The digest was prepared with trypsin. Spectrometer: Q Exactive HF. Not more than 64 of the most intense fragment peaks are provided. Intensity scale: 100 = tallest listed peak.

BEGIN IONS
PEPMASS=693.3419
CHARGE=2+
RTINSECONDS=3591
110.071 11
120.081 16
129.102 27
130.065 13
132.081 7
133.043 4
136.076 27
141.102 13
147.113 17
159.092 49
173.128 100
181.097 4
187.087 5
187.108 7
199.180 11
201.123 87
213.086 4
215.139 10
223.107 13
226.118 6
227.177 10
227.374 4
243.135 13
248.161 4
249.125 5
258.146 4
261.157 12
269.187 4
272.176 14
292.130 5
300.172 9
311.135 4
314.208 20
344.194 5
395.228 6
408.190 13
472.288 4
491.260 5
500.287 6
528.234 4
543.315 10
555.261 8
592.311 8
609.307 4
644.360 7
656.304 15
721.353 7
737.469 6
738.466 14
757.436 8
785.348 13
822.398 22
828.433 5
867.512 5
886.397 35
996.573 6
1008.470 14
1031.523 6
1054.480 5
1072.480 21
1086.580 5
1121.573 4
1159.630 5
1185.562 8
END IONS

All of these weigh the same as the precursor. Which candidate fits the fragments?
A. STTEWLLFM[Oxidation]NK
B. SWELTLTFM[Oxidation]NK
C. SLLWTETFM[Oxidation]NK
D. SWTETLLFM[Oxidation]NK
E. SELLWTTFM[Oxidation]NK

Option C. Per candidate, the matched b and y ions number 4 for A, 5 for B, 12 for C, 4 for D and 5 for E.

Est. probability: 99%
Fragment annotation:
* 173.128 = a2
* 201.123 = b2
* 159.092 = imm W
* 886.397 = y7
* 129.102 = y1-H2O
* 822.398 = y7-CH4SO
* 1072.480 = y8
* 314.208 = b3
* 147.113 = y1
* 120.081 = imm F
* 656.304 = y5
* 272.176 = int. LW-CO
* 408.190 = y3
* 785.348 = y6
* 261.157 = y2
* 199.180 = int. LL-CO
* 227.177 = int. LL
* 300.172 = int. LW
* 555.261 = y4
* 1185.562 = y9
* 592.311 = y5-CH4SO
* 721.353 = y6-CH4SO
* 500.287 = b4
* 1054.480 = y8-H2O
* 344.194 = y3-CH4SO
* 491.260 = y4-CH4SO
* 249.125 = int. TF
* 528.234 = y8-NH3++